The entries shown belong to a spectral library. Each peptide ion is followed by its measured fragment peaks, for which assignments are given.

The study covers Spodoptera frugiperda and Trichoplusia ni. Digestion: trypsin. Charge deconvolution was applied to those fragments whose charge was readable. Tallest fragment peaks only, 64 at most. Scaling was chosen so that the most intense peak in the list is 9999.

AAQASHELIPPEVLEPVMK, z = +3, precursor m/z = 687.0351
1219.587,"635"
1209.607,"749"
1138.618,"3913" <y10>
1090.539,"1645"
1055.471,"354"
1041.566,"2832" <y9>
1033.514,"573"
944.513,"590" <y8>
921.479,"1931" <b9>
902.476,"9999"
878.438,"595"
861.470,"670"
815.473,"804" <y7>
808.395,"3571" <b8>
805.424,"553"
791.368,"2871" <b8-NH3>
780.399,"1119" <a8>
749.394,"543"
716.401,"609" <y6>
695.310,"2358" <b7>
665.351,"1695" <internal PPEVLE>
566.271,"421" <b6>
538.264,"370"
536.309,"601" <internal PPEVL>
478.267,"452"
474.275,"2201" <y4>
423.224,"513" <internal PPEV>
398.146,"678"
379.161,"366"
341.145,"598"
326.171,"823" <internal PEV>
324.155,"901" <internal PPE>
322.138,"866"
284.126,"1753"
278.153,"1280" <y2>
266.110,"462"
243.133,"363"
229.118,"377"
227.103,"1451"
215.139,"365"
201.123,"671"
199.108,"668"
197.129,"666"
195.113,"371"
193.097,"610"
187.072,"1001"
183.149,"457"
175.119,"1355"
173.129,"570"
173.092,"381"
169.133,"374"
159.077,"655"
155.082,"1719"
147.113,"2158" <y1>
146.060,"428"
143.082,"367" <b2>
141.066,"534"
136.076,"1339"
130.086,"1290" <y1-NH3>
129.102,"1857" <y1-H2O>
127.087,"1208"
120.081,"2301"
115.087,"484" <a2>
110.072,"1004" <imm. H>
Confidence: very high